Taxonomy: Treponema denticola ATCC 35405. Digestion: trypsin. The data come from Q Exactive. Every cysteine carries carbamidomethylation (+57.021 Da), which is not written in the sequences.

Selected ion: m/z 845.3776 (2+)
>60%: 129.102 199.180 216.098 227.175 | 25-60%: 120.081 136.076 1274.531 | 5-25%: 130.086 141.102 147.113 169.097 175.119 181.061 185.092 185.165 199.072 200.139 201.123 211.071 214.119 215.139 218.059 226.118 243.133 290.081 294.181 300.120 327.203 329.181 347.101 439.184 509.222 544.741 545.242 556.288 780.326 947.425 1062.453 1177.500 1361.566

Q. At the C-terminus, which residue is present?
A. R (arginine).

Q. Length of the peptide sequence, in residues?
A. It contains 14 residues.

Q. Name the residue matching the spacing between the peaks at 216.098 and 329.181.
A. A gap of 113.083 fits leucine or isoleucine (L/I), residue mass 113.084.

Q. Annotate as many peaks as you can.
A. 175.119 y1; 556.288 y4; 947.425 y7; 1062.453 y8; 1274.531 y10; 1361.566 y11; 216.098 b2; 329.181 b3; 199.072 b2-NH3; 300.120 internal-SPD; 120.081 Imm-F; 136.076 Imm-Y

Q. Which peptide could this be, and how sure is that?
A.
* SQLSPDDFEDFYAR 99%

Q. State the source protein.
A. DNA primase (dnaG, Q73N11), residues 471 to 484.

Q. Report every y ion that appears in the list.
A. y1, y4, y7, y8, y10 and y11.

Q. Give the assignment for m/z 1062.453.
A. That's y8 at m/z 1062.453, in other words the last 8 residues (DFEDFYAR), charge 1+.